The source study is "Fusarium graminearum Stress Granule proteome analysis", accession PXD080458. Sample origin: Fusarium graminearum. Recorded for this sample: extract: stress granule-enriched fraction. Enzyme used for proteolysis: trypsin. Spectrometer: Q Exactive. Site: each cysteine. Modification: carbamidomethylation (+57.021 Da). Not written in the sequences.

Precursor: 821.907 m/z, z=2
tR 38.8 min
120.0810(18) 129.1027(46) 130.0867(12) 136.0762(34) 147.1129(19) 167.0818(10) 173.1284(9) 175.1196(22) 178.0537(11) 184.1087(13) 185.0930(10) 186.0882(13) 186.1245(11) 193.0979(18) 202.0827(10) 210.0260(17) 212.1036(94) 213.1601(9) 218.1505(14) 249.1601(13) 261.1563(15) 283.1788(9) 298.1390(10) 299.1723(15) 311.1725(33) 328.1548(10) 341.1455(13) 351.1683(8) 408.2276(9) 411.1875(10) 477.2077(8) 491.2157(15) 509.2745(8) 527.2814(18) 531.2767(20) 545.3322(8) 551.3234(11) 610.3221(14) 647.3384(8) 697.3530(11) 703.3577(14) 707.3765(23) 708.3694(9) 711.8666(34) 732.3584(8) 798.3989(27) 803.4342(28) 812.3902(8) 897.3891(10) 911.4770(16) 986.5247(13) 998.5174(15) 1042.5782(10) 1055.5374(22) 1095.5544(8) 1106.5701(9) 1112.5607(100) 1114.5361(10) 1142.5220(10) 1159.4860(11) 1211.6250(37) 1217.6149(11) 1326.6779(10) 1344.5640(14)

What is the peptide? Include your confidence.
GYPNVGGSITSTTFNK
Certainty: confident

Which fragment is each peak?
{"F immonium": 120.08, "y1-H2O": 129.10, "y1-NH3": 130.09, "Y immonium": 136.08, "y1": 147.11, "a2": 193.10, "int GGS": 202.08, "y2": 261.16, "int PNV": 311.17, "y3": 408.23, "y4": 509.27, "y5": 610.32, "y6": 697.35, "y14-NH3++": 703.36, "y14++": 711.87, "y7": 798.40, "y8": 911.48, "y9": 998.52, "y10": 1055.54, "y11": 1112.56, "y12": 1211.63}

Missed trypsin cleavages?
None were missed.